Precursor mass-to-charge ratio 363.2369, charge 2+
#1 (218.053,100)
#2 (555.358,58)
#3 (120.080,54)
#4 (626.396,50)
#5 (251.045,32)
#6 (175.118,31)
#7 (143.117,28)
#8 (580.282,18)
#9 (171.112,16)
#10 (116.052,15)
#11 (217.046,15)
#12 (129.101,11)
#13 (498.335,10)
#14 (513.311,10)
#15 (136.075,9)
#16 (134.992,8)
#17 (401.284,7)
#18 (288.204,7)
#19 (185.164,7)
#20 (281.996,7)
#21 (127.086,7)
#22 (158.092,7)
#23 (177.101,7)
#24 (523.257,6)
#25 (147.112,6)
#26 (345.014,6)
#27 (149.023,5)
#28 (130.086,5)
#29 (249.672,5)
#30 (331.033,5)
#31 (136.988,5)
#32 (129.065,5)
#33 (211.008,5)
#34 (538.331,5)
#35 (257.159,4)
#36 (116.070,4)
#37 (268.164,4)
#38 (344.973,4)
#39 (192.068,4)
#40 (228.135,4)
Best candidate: VAGPLLR
Reliability: 0.98
PTMs: none
Elemental formula: C33H60N10O8
Theoretical neutral mass: 724.4596 Da
Error: -0.4 ppm
Backbone bonds with an ion: 6 of 6
Order taken from the database: none
Matched peaks: 555.358 y5; 626.396 y6; 175.118 y1; 143.117 a2; 171.112 b2; 498.335 y4; 401.284 y3; 288.204 y2; 158.092 y1-NH3; 249.672 y4 2+; 538.331 y5-NH3; 268.164 int GPL; 228.135 b3

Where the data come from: The protein sample was treated with trypsin for digestion. The mass spectrometer used for acquisition was Q Exactive HF-X.